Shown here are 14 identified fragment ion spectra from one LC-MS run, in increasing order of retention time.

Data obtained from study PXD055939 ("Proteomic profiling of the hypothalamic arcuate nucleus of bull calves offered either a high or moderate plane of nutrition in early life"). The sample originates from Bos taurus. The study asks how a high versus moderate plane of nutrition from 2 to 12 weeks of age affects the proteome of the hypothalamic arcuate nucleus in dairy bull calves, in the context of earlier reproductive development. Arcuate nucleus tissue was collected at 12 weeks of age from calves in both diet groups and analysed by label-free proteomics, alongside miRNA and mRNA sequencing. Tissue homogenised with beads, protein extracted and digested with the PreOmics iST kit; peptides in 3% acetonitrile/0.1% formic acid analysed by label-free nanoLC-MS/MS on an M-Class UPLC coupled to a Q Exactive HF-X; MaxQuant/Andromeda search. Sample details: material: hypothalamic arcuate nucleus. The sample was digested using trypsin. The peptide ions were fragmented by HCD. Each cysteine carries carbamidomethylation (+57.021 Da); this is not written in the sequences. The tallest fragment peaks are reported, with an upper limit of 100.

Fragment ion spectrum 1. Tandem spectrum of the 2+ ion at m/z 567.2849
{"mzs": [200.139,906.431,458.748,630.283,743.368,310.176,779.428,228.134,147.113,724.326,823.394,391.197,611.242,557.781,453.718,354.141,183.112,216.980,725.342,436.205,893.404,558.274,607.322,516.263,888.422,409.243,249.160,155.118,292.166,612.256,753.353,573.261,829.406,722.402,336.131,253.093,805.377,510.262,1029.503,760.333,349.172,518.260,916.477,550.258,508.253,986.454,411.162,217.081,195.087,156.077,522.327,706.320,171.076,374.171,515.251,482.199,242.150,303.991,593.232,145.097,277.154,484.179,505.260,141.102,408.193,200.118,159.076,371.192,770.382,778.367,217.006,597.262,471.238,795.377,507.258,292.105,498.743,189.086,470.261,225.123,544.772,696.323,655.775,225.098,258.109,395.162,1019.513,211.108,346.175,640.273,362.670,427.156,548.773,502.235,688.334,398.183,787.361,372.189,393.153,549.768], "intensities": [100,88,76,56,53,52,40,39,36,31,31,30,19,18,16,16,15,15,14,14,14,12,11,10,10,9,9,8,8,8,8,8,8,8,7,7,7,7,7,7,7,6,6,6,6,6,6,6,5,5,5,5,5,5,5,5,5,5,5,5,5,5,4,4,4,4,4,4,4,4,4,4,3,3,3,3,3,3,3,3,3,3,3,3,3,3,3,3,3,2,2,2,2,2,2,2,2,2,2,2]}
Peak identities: [(147.11, "y1"), (195.09, "int(GH)"), (200.14, "a2"), (211.11, "b2-NH3"), (225.10, "int(HS)"), (228.13, "b2"), (249.16, "int(LY-CO)"), (277.15, "int(LY)"), (349.17, "y3"), (372.19, "y7++"), (374.17, "b3-NH3"), (391.20, "b3"), (427.16, "int(HSSD)"), (436.21, "y4"), (453.72, "y8++"), (471.24, "int(YLGH)"), (510.26, "y9++"), (558.27, "prec-H2O++"), (573.26, "y5"), (630.28, "y6"), (743.37, "y7"), (888.42, "y8-H2O"), (906.43, "y8"), (1019.51, "y9")]
Top candidate: NLYLGHSSDK - 0.99
Error: +3.5 ppm
Intensity explained: 44%
Cleavages seen: 8 of 9
Likely also present: TDHGAEIVYK (2+, m/z 566.79): b2 217.08, y2 310.18, b3 354.14, y3 409.24, b4 411.16, b5 482.20, y4 522.33, b6 611.24, y6 722.40, b7 724.33, y7 779.43, b8 823.39, b9 986.45

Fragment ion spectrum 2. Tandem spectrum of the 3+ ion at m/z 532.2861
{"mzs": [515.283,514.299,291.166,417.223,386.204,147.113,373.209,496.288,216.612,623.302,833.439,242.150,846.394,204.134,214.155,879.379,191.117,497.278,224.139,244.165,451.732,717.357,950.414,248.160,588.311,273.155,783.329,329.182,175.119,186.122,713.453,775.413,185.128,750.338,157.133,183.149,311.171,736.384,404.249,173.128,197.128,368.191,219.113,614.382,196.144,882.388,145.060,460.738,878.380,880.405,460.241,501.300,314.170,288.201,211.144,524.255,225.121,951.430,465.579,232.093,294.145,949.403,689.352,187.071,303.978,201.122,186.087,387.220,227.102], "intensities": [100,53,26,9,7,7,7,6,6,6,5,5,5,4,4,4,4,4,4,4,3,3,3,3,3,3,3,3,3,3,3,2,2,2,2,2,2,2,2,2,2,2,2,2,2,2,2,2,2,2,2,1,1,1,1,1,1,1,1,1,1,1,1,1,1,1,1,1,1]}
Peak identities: [(147.11, "y1"), (173.13, "a2"), (201.12, "b2"), (242.15, "y4-H2O++"), (373.21, "y3"), (465.58, "y12+++"), (501.30, "y4"), (614.38, "y5"), (689.35, "y12-NH3++"), (713.45, "y6"), (783.33, "b7"), (882.39, "b8")]
Top candidate: SIHDTDNVVIKPEK - 0.90
Error: +0.1 ppm
Intensity explained: 10%
Cleavages seen: 7 of 13

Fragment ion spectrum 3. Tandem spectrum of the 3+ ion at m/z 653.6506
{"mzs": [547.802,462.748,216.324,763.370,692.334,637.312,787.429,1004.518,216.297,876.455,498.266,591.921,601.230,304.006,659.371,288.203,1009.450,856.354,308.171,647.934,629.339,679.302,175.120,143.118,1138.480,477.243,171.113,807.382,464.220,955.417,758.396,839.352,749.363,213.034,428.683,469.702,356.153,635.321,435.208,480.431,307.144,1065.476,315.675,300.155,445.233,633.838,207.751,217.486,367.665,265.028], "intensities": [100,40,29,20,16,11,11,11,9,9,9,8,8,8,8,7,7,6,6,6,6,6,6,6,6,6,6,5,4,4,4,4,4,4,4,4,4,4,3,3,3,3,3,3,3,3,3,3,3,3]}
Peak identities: [(175.12, "y1"), (428.68, "b7++"), (469.70, "b8-NH3++"), (477.24, "y4"), (692.33, "y6"), (763.37, "y7"), (856.35, "b7"), (876.46, "y8"), (955.42, "b8"), (1004.52, "y9"), (1065.48, "b9-H2O")]
Top candidate: QHLSNM(ox)EVQLASQSSQR - 0.90
Error: +1.2 ppm
Intensity explained: 20%
Cleavages seen: 7 of 16

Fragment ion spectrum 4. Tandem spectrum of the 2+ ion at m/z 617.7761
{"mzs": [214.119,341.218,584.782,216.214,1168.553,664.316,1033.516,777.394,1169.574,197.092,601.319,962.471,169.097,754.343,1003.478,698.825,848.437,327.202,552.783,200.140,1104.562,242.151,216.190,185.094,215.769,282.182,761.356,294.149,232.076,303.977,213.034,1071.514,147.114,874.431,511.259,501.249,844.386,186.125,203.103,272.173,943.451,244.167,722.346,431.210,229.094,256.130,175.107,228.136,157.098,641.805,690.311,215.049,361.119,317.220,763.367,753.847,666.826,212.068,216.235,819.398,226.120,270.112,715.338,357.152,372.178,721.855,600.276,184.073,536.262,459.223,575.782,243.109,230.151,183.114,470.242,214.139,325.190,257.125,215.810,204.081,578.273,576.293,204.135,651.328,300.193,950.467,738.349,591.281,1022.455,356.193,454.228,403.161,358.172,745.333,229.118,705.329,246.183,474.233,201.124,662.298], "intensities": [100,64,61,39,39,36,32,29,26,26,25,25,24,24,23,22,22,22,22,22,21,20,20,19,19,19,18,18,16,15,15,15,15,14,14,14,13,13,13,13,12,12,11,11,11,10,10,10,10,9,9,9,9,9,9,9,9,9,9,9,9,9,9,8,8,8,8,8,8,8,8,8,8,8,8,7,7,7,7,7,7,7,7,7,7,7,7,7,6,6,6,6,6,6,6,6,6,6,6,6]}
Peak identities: [(147.11, "y1"), (204.08, "a2"), (232.08, "b2"), (246.18, "y2"), (361.12, "b3"), (372.18, "y6-H2O++"), (601.32, "y5"), (761.36, "y6"), (874.43, "y7"), (1003.48, "y8")]
Top candidate: ACELCPEEVK - 0.90
Error: +0.6 ppm
Intensity explained: 10%
Cleavages seen: 6 of 9
Likely also present: TTANAIYCPPK (2+, m/z 618.31): b2 203.10, y2 244.17, y3 341.22, b5 459.22, y4 501.25, y5 664.32, y6 777.39, y7 848.44, y9 1033.52

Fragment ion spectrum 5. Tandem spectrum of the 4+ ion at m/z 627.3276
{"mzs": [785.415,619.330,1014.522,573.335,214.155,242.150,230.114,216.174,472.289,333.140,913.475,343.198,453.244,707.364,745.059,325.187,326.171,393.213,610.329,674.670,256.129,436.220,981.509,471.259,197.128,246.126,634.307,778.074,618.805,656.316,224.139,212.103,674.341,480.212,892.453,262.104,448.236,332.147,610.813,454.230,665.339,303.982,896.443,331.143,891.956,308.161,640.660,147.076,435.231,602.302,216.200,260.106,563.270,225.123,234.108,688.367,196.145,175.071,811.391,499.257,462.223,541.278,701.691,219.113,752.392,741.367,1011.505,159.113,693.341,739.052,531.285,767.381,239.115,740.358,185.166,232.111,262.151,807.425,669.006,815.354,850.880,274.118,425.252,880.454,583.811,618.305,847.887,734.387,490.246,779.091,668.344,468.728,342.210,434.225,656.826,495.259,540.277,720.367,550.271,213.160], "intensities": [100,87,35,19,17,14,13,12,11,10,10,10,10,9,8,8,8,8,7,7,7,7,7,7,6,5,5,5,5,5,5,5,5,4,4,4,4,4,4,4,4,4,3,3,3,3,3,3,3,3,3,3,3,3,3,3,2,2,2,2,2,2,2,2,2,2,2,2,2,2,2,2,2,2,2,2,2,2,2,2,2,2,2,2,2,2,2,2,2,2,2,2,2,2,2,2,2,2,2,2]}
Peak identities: [(147.08, "a2"), (175.07, "b2"), (256.13, "b3-H2O"), (531.29, "y4"), (541.28, "y9-H2O++"), (550.27, "y9++"), (583.81, "y20++++"), (640.66, "y16+++"), (656.32, "y11++"), (668.34, "y5"), (674.34, "y17+++"), (674.67, "y17+++ iso1"), (707.36, "y18+++"), (720.37, "y12++"), (745.06, "y19+++"), (778.07, "b21+++"), (807.43, "b8-H2O"), (891.96, "y15++"), (892.45, "y15++ iso1")]
Top candidate: SSVLVTHTELKPDQTTTHEVQR - 0.90
Error: -0.4 ppm
Intensity explained: 12%
Cleavages seen: 12 of 21

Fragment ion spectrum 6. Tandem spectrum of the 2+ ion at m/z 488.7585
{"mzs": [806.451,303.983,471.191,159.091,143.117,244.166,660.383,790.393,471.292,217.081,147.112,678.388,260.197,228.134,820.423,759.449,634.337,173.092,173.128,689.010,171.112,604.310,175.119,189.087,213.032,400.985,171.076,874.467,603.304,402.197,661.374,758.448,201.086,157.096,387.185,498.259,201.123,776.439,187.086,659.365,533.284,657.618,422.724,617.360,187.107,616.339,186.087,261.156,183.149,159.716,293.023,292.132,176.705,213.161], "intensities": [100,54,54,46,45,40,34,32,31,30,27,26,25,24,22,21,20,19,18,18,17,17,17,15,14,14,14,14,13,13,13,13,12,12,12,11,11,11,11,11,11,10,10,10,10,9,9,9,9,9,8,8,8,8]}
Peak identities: [(147.11, "y1"), (157.10, "b2"), (159.09, "Imm-W"), (260.20, "y2"), (402.20, "y7-NH3++"), (533.28, "y5"), (616.34, "y6-H2O"), (634.34, "y6"), (820.42, "y7")]
Top candidate: GVWTTGDIK - 0.99
Error: -0.1 ppm
Intensity explained: 17%
Cleavages seen: 5 of 8

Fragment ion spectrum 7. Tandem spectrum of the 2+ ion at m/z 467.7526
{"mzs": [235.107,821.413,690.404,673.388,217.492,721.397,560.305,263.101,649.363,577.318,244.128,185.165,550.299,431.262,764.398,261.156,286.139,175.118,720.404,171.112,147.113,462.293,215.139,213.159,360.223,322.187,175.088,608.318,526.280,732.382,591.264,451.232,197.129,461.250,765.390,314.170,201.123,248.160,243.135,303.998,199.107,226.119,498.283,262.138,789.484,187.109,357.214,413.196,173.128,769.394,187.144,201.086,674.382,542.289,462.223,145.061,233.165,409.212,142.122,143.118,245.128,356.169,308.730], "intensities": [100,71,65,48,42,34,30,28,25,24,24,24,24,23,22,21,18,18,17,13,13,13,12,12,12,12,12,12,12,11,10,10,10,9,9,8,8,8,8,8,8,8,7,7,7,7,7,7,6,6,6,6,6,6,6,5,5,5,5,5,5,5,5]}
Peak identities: [(143.12, "a2"), (171.11, "b2"), (175.12, "y1"), (286.14, "b3"), (314.17, "int(DVV)"), (322.19, "y2"), (451.23, "y3"), (550.30, "y4"), (649.36, "y5"), (764.40, "y6"), (821.41, "y7")]
Top candidate: IGDVVEFR - 0.99
Error: -1.4 ppm
Intensity explained: 22%
Cleavages seen: 7 of 7
Likely also present: DFLEAVNK (2+, m/z 468.24): y1 147.11, y2 261.16, b2 263.10, y3 360.22, y4 431.26, y5 560.31, y6 673.39

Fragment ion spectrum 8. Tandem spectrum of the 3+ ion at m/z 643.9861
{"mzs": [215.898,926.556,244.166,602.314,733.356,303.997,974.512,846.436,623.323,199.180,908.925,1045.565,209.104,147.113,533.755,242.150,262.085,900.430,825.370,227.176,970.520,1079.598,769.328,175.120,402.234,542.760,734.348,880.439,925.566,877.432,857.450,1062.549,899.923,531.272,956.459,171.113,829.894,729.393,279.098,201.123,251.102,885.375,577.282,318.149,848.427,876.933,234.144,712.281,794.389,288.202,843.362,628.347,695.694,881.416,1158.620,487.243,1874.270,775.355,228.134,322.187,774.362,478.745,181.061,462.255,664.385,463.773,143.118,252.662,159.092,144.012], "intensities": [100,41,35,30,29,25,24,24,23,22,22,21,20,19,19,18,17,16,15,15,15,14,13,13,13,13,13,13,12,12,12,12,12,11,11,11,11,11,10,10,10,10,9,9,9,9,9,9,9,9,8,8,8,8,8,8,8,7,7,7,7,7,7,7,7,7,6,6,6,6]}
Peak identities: [(143.12, "a2"), (147.11, "y1"), (171.11, "b2"), (244.17, "y2"), (402.23, "y4"), (478.75, "y9-H2O++"), (531.27, "y5"), (533.76, "b10-H2O++"), (542.76, "b10++"), (602.31, "y6"), (733.36, "y7"), (794.39, "y14++"), (825.37, "b8-H2O"), (829.89, "y15++"), (843.36, "b8"), (846.44, "y8"), (876.93, "y17-CH4SO++"), (877.43, "y17-CH4SO++ iso1"), (899.92, "y17-H2O++"), (900.43, "y17-NH3++"), (908.93, "y17++"), (956.46, "b9"), (974.51, "y9")]
Top candidate: LGTAM(ox)SHEIQLMAEGTPK - 0.99
Error: +1.5 ppm
Intensity explained: 36%
Cleavages seen: 13 of 17

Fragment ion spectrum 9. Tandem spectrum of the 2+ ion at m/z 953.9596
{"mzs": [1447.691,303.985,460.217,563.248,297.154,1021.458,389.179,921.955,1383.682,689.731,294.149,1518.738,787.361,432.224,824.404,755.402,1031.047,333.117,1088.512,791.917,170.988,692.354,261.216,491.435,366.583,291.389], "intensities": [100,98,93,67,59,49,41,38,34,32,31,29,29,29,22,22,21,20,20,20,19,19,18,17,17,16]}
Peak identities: [(294.15, "y2"), (297.15, "int(PQA)"), (389.18, "b3"), (432.22, "a4"), (460.22, "b4"), (563.25, "y5"), (755.40, "b7"), (921.96, "prec-CH4SO++"), (1021.46, "y10"), (1383.68, "b14-H2O"), (1447.69, "y14"), (1518.74, "y15")]
Top candidate: YPQAPVVMGNTSVGPDM(ox)K - 0.90
Error: +4.3 ppm
Intensity explained: 62%
Cleavages seen: 6 of 17

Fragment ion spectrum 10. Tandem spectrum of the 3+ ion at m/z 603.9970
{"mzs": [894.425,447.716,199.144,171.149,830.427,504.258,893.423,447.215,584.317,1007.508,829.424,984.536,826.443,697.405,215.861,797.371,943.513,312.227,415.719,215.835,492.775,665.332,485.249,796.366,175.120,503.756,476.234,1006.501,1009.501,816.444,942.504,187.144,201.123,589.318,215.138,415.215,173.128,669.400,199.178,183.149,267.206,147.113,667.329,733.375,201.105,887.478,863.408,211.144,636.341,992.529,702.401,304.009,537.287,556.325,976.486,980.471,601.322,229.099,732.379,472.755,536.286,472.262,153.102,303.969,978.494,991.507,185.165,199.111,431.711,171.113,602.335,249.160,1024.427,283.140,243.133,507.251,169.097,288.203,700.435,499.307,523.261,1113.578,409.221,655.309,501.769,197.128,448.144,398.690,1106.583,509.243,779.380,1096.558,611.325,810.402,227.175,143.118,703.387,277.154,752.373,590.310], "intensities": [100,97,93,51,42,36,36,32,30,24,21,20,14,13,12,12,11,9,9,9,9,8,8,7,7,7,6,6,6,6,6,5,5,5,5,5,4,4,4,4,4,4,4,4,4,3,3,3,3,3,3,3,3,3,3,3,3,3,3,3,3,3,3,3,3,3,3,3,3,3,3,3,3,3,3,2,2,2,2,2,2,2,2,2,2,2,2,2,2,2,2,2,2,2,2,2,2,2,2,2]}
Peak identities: [(147.11, "y1"), (476.23, "y4"), (485.25, "b5"), (492.78, "y9++"), (584.32, "b6"), (589.32, "y5"), (602.34, "b12-H2O++"), (611.33, "b12++"), (669.40, "a7"), (697.41, "b7"), (702.40, "y6"), (703.39, "b14++"), (816.44, "y7"), (826.44, "b8"), (887.48, "y8"), (984.54, "y9"), (1096.56, "y10-NH3"), (1113.58, "y10")]
Top candidate: RAAGEVIEPANLLAEEK - 0.90
Error: +3.3 ppm
Intensity explained: 14%
Cleavages seen: 11 of 16
Likely also present: VVLPMEM(ox)TIR (2+, m/z 602.83): y1 175.12, b2 199.14, y2 288.20, b3 312.23, y4 536.29, y5 665.33, y6 796.37, y7 893.42, y8 1006.50

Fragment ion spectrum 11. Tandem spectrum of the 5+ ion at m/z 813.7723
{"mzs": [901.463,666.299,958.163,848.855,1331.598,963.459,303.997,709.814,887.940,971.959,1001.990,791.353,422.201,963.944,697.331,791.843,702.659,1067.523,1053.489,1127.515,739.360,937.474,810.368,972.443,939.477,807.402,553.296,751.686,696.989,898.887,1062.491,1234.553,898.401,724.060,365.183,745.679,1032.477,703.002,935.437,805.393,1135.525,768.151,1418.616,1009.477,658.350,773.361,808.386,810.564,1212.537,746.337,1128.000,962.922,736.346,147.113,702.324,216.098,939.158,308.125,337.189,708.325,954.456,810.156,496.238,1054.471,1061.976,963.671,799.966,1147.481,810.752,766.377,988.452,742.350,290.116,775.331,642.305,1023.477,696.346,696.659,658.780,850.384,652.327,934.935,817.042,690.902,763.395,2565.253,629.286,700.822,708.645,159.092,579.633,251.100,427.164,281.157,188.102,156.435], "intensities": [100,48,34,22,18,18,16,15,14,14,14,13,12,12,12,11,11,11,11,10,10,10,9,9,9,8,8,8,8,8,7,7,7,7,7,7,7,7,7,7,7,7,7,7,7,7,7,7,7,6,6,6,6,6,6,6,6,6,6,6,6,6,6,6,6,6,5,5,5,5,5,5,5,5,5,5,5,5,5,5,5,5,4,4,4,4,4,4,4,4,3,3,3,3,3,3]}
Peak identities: [(147.11, "y1"), (188.10, "a2"), (216.10, "b2"), (658.35, "y6"), (666.30, "y12++"), (700.82, "y13-H2O++"), (708.33, "y19+++"), (709.81, "y13++"), (791.35, "y14++"), (810.16, "prec-H2O^5"), (810.37, "prec-NH3^5"), (810.56, "prec-NH3^5 iso1"), (848.86, "y15++"), (898.40, "y16++"), (934.94, "b18-NH3++"), (935.44, "b18-NH3++ iso1"), (962.92, "y17++"), (963.46, "b19-NH3++"), (971.96, "b19++"), (972.44, "b10-H2O"), (1032.48, "y9"), (1061.98, "y19++"), (1062.49, "b21-NH3++"), (1135.53, "b22++"), (1147.48, "y21++"), (1234.55, "y11"), (1331.60, "y12"), (1418.62, "y13")]
Top candidate: QSPDHPTVGAGMLHITENGPTEVDYSPSDMQDSSLSHK - 0.90
Error: +2.1 ppm
Intensity explained: 33%
Cleavages seen: 13 of 37

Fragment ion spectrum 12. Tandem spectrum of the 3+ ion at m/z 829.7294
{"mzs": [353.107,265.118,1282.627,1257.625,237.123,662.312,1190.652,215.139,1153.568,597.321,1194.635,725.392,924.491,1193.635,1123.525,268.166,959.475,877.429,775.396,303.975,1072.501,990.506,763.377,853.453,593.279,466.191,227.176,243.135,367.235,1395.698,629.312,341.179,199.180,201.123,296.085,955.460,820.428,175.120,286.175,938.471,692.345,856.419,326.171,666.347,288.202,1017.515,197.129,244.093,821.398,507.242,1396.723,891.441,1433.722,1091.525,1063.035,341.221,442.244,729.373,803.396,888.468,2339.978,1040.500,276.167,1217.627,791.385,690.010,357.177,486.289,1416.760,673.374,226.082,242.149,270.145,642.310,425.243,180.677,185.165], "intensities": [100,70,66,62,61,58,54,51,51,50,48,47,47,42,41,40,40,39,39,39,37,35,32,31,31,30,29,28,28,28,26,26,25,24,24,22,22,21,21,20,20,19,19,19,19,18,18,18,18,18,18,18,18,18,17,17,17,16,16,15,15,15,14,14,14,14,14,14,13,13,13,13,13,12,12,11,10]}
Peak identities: [(175.12, "y1"), (215.14, "a2"), (243.14, "b2"), (276.17, "y2"), (326.17, "b3-H2O"), (662.31, "y5"), (775.40, "y6"), (888.47, "y7"), (955.46, "y16++"), (1017.52, "y8"), (1040.50, "y18-CH4SO++"), (1072.50, "y18++")]
Top candidate: ELTSM(ox)EAQLHDAQELLQEETR - 0.99
Error: +2.8 ppm
Intensity explained: 16%
Cleavages seen: 9 of 20
Likely also present: TYIEYLNAVTESEK (2+, m/z 830.41): b2 265.12, b4 507.24, y5 593.28, y6 692.35, y8 877.43, y9 990.51, y10 1153.57, y12 1395.70

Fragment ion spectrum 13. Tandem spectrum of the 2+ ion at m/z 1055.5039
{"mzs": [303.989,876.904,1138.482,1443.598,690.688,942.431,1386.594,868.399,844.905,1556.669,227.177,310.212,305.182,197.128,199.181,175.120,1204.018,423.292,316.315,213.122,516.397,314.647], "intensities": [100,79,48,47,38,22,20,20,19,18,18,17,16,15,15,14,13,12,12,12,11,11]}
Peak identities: [(197.13, "int(PV)"), (199.18, "a2"), (227.18, "b2"), (305.18, "y3"), (310.21, "int(PVL)"), (844.91, "y16-CH4SO++"), (868.40, "y16-NH3++"), (876.90, "y16++"), (942.43, "y17++"), (1138.48, "y10"), (1443.60, "y13"), (1556.67, "y14")]
Top candidate: LLMPVLGM(ox)TPADDFCQGTK - 0.90
Error: -0.6 ppm
Intensity explained: 58%
Cleavages seen: 6 of 18

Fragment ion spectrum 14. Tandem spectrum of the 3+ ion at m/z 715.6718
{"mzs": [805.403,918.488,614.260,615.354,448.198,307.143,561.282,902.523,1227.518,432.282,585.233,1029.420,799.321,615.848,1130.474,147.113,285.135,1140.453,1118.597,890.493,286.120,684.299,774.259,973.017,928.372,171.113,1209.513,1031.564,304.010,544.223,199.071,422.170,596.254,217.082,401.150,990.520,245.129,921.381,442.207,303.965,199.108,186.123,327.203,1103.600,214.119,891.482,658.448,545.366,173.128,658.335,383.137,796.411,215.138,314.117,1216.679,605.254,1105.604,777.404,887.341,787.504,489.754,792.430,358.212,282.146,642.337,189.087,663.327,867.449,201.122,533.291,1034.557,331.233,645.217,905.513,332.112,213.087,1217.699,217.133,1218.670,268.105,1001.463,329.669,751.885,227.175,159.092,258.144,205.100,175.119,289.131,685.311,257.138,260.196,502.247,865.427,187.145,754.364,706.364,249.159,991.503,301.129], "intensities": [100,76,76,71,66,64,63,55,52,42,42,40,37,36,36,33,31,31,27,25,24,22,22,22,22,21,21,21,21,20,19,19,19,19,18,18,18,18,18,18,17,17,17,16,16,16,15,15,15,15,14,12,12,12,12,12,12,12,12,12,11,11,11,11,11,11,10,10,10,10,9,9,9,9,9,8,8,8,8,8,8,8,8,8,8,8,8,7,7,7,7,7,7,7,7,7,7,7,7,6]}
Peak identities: [(147.11, "y1"), (171.11, "int(PT-CO)"), (199.11, "int(PT)"), (217.13, "int(PF-CO)"), (245.13, "int(PF)"), (257.14, "a2"), (285.14, "b2"), (289.13, "y2-H2O"), (301.13, "int(HY)"), (307.14, "y2"), (329.67, "b5++"), (358.21, "int(LPF)"), (422.17, "y3"), (448.20, "b3"), (533.29, "a4"), (544.22, "int(PTTED)"), (561.28, "b4"), (585.23, "y4"), (605.25, "y10-H2O++"), (614.26, "y10++"), (658.34, "b5"), (684.30, "y5"), (777.40, "a6"), (805.40, "b6"), (890.49, "a7"), (918.49, "b7"), (928.37, "y7"), (1029.42, "y8"), (1130.47, "y9"), (1209.51, "y10-H2O"), (1227.52, "y10")]
Top candidate: FHYLPFLPTTEDVYDCK - 0.99
Error: +0.5 ppm
Intensity explained: 48%
Cleavages seen: 14 of 16